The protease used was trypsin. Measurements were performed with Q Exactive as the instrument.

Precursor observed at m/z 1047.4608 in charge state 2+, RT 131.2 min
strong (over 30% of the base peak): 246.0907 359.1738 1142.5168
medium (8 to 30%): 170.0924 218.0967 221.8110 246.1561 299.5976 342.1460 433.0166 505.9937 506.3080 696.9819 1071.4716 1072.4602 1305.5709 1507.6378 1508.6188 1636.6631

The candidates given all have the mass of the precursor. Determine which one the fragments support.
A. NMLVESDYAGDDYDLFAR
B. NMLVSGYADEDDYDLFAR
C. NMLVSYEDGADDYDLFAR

A, peptide NMLVESDYAGDDYDLFAR.

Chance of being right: 0.99
Fragment matches: 246.1561 is y(2), 506.3080 is y(4), 1071.4716 is y(9), 1142.5168 is y(10), 1305.5709 is y(11), 1507.6378 is y(13), 1636.6631 is y(14), 246.0907 is b(2), 359.1738 is b(3), 342.1460 is b(3)-NH3, 218.0967 is a(2)